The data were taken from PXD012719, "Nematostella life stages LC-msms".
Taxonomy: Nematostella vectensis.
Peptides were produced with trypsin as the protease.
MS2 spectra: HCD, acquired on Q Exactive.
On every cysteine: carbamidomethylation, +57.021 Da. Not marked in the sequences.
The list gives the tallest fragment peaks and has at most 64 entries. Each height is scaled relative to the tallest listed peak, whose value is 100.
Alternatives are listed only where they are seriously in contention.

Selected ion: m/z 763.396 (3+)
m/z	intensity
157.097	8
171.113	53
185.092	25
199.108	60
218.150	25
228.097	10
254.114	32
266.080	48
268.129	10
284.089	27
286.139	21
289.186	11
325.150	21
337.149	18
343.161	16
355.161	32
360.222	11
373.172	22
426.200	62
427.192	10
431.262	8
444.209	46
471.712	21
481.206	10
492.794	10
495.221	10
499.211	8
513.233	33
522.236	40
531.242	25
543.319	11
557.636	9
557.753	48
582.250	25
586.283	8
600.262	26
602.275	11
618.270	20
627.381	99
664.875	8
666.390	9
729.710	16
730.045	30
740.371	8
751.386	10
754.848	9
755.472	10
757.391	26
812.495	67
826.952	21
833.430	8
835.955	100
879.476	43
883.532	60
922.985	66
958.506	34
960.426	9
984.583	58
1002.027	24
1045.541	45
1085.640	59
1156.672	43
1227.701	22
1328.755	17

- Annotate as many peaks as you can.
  [(218.150, "y2+ +AK"), (289.186, "y3+ +A"), (360.222, "y4+ +A"), (431.262, "y5+ +A"), (627.381, "y7+ +PV"), (755.472, "y8+ +K"), (812.495, "y9+ +G"), (883.532, "y10+ +A"), (984.583, "y11+ +T"), (492.794, "y11++"), (1085.640, "y12+ +T"), (543.319, "y12++"), (1156.672, "y13+ +A"), (1227.701, "y14+ +A"), (1328.755, "y15+ +T"), (664.875, "y15++"), (835.955, "y19++"), (879.476, "y20++ +S"), (922.985, "y21++ +S"), (958.506, "y22++ +A"), (1002.027, "y23++ +S"), (1045.541, "y24++ +S"), (729.710, "y25+++ +P"), (199.108, "b2+ +TP"), (286.139, "b3+ +S"), (373.172, "b4+ +S"), (444.209, "b5+ +A"), (531.242, "b6+ +S"), (618.270, "b7+ +S"), (960.426, "b11+"), (826.952, "y19-H2O++"), (268.129, "b3-H2O+"), (355.161, "b4-H2O+"), (426.200, "b5-H2O+"), (513.233, "b6-H2O+"), (600.262, "b7-H2O+"), (171.113, "a2+"), (757.391, "precursor-H2O+++"), (157.097, "internal PS-CO"), (185.092, "internal PS"), (343.161, "internal PSSA"), (730.045, "y25+++ iso1")]

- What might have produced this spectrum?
  TPSSASSPSSATAATTAGKPVAAAAK 99%